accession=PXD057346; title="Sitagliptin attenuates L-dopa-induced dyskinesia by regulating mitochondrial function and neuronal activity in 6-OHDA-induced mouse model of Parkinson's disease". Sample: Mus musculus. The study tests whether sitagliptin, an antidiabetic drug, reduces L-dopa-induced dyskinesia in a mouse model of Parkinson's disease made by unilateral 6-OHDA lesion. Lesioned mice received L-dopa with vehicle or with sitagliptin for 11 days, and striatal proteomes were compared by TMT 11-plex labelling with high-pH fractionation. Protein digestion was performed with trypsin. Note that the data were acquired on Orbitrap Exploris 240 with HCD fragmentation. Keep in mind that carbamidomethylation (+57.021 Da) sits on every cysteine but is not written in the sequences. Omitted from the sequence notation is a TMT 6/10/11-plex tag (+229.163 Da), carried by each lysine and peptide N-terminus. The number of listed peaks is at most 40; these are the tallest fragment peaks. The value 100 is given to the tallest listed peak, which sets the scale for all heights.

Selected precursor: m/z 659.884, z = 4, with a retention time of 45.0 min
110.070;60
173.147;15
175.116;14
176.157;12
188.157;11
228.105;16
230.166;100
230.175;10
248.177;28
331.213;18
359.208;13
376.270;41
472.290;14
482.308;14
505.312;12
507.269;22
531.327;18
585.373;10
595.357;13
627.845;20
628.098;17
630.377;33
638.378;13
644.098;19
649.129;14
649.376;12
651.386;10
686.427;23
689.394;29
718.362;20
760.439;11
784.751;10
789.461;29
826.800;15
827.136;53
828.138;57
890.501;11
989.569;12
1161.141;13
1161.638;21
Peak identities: 376.270 [y1 +K], 505.312 [y2 +E], 482.308 [y4++ +KT], 595.357 [y6++ +PE], 689.394 [y8++ +TS], 359.208 [b1 +E], 472.290 [b2 +L], 585.373 [b3 +I], 686.427 [b4 +T], 630.377 [b7++ +TKD], 331.213 [a1], 230.166 [intact tag]
Top candidate: ELITTKDTSPEKTEK 99%
Modified residues: only the fixed ones
Molecular formula: C105[13C]16H206N22[15N]4O37
Share of listed intensity explained: 36%
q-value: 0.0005
Residues the ladder does not order: T5-D7, T8-S9, P10-E11, K12-T13